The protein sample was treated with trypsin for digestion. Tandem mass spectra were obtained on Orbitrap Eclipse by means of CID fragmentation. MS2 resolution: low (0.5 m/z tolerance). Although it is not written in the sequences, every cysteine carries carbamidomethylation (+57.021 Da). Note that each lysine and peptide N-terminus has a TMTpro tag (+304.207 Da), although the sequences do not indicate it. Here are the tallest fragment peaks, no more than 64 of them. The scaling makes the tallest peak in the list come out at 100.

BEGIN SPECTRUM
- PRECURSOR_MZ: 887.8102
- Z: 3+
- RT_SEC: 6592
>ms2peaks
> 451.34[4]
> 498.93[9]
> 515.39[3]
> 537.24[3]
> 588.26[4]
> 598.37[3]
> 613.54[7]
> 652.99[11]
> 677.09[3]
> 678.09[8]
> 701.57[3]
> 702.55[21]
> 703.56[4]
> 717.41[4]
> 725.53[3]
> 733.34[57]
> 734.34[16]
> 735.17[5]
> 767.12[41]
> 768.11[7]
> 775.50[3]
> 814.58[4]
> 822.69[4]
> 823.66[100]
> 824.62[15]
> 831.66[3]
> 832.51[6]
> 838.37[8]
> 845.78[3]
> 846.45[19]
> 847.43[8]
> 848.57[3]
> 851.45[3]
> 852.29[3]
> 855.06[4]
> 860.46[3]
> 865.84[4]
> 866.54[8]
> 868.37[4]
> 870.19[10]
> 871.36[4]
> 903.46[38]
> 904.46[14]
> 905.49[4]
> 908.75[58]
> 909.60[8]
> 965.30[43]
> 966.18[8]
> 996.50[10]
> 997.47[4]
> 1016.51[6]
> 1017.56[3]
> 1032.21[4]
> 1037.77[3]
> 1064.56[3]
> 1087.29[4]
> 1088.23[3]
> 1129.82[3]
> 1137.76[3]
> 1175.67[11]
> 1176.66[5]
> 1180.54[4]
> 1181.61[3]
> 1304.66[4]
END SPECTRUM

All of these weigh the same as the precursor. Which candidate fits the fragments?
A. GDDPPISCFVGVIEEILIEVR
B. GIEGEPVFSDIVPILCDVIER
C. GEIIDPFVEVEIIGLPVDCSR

Choice C, GEIIDPFVEVEIIGLPVDCSR.

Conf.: confident
Peak identities: 537.24: y4, 733.34: y6, 846.45: y7, 903.46: y8, 1016.51: y9, 717.41: b4, 832.51: b5, 1175.67: b8, 1304.66: b9, 652.99: b9(2+), 702.55: b10(2+), 767.12: b11(2+), 823.66: b12(2+), 908.75: b14(2+), 965.30: b15(2+), 734.34: y6 13C, 847.43: y7 13C, 904.46: y8 13C, 1017.56: y9 13C, 1176.66: b8 13C